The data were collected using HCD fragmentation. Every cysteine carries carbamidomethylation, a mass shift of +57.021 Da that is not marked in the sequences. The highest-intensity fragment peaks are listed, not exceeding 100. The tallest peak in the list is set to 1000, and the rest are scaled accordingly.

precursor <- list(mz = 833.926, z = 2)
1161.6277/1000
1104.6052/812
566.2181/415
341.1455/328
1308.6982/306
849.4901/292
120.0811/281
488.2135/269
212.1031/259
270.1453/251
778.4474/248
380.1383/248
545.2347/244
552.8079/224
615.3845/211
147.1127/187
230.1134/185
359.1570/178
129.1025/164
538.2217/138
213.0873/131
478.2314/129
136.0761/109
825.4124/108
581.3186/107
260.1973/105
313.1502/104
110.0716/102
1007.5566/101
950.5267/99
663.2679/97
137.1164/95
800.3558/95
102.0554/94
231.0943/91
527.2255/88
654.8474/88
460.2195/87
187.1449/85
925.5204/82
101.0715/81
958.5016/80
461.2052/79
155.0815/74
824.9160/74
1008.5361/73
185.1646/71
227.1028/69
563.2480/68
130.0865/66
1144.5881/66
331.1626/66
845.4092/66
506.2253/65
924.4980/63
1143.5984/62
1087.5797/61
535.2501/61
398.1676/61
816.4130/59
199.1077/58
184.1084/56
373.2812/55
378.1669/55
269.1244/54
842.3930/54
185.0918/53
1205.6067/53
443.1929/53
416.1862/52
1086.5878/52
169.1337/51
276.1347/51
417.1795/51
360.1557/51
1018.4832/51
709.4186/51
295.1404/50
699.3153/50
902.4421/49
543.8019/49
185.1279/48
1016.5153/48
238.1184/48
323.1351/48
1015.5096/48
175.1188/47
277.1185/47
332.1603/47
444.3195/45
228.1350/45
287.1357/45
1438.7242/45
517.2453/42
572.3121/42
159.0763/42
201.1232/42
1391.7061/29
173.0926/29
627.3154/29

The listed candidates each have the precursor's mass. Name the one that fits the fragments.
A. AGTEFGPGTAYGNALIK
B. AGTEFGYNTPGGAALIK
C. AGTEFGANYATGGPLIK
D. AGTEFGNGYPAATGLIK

A fits best. Matches (b and y ions) = 19 for A, 14 for B, 13 for C and 13 for D.

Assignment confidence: very high
Annotation: 101.0715 a2, 102.0554 immonium E, 120.0811 immonium F, 129.1025 y1-H2O, 130.0865 y1-NH3, 136.0761 immonium Y, 147.1127 y1, 155.0815 int. GP, 159.0763 int. GT, 173.0926 int. TA, 185.1279 int. AL, 212.1031 b3-H2O, 230.1134 b3, 260.1973 y2, 277.1185 int. EF, 313.1502 int. GPGT, 331.1626 a4, 341.1455 b4-H2O, 359.1570 b4, 360.1557 int. TEF-H2O, 373.2812 y3, 378.1669 int. TEF, 444.3195 y4, 478.2314 a5, 488.2135 b5-H2O, 506.2253 b5, 535.2501 a6, 543.8019 y11-H2O^2, 545.2347 b6-H2O, 552.8079 y11^2, 563.2480 b6, 572.3121 y12-H2O^2, 581.3186 y12^2, 615.3845 y6, 654.8474 y13^2, 699.3153 b8-H2O, 778.4474 y7, 800.3558 b9-H2O, 824.9160 precursor-H2O^2, 825.4124 precursor-NH3^2, 849.4901 y8, 950.5267 y9, 1007.5566 y10, 1086.5878 y11-H2O, 1087.5797 y11-NH3, 1104.6052 y11, 1161.6277 y12, 1308.6982 y13